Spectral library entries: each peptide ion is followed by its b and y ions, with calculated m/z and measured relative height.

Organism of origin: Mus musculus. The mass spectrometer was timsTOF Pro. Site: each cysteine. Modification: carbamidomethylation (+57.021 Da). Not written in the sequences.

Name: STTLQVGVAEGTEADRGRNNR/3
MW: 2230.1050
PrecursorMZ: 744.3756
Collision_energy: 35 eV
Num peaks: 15
386.718 71 y6^2
403.205 12 y3
403.219 64 b4
479.750 91 y8^2
531.277 58 b5
559.306 69 y4
623.306 84 y11^2
630.346 97 b6
723.346 71 y13^2
772.880 38 y14^2
801.391 82 y15^2
850.925 69 y16^2
914.954 44 y17^2
914.961 100 b18^2
986.515 81 b10

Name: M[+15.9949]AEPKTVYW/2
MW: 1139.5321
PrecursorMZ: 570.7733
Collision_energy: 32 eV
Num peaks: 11
348.122 91 b3
368.160 68 y2
445.175 25 b4
573.270 34 b5
674.318 52 b6
696.372 63 y5
773.386 90 b7
793.424 100 y6
922.467 25 y7
936.450 29 b8
993.504 28 y8

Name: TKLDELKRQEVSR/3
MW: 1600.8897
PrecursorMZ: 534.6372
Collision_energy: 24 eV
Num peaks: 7
361.219 61 y3
572.825 48 y9^2
618.321 70 y5
630.339 100 y10^2
686.881 95 y11^2
700.388 17 b6
750.928 34 y12^2

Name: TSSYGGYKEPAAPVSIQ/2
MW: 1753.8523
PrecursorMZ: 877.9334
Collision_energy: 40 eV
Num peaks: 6
347.193 25 y3
543.314 83 y5
614.351 100 y6
716.289 87 b7
911.483 37 y9
973.426 82 b9

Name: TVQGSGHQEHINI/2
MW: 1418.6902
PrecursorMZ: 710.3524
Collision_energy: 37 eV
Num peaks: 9
329.182 62 b3
359.229 53 y3
496.288 100 y4
625.330 97 y5
753.389 27 y6
924.417 61 b9
947.469 31 y8
1061.476 41 b10
1091.523 47 y10

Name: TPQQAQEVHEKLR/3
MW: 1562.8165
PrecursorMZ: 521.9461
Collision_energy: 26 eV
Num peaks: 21
327.166 30 b3
341.703 63 y5^2
391.238 52 y6^2
416.298 19 y3
455.225 14 b4
455.759 40 y7^2
519.788 4 y8^2
526.262 33 b5
545.341 29 y4
555.307 100 y9^2
619.336 28 y10^2
654.321 37 b6
682.399 15 y5
683.365 38 y11^2
695.360 36 b12^2
731.892 27 y12^2
781.468 18 y6
783.363 33 b7
882.432 16 b8
910.510 28 y7
1038.569 17 y8

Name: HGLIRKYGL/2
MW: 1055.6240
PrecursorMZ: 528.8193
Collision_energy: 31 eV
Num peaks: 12
308.172 25 b3
352.187 4 y3
421.256 12 b4
480.282 21 y4
577.357 10 b5
636.383 32 y5
705.452 5 b6
749.467 17 y6
862.551 40 y7
868.515 14 b7
919.572 100 y8
925.537 4 b8

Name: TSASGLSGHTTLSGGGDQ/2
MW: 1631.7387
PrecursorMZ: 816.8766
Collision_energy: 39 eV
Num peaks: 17
319.125 35 y3
347.156 32 b4
376.146 82 y4
404.178 21 b5
433.168 68 y5
517.262 29 b6
520.200 100 y6
604.294 33 b7
633.284 38 y7
661.315 12 b8
734.332 30 y8
798.374 44 b9
835.379 19 y9
899.422 32 b10
972.438 13 y10
1000.469 33 b11
1029.460 46 y11

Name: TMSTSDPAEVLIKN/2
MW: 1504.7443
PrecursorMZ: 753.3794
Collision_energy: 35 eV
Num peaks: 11
374.240 77 y3
421.175 85 b4
487.324 77 y4
508.207 15 b5
586.392 69 y5
623.234 73 b6
715.435 92 y6
883.525 95 y8
998.552 85 y9
1019.435 100 b10
1085.584 59 y10

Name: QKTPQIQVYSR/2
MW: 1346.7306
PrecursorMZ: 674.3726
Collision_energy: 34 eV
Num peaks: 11
358.208 55 b3
425.214 27 y3
524.283 53 y4
652.341 42 y5
696.404 39 b6
765.425 38 y6
893.484 40 y7
923.531 27 b8
990.537 100 y8
1086.594 6 b9
1091.584 32 y9

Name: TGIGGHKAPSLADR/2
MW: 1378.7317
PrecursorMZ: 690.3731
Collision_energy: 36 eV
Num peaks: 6
523.262 36 b6
651.357 74 b7
658.352 68 y6
722.394 8 b8
729.389 100 y7
857.484 22 y8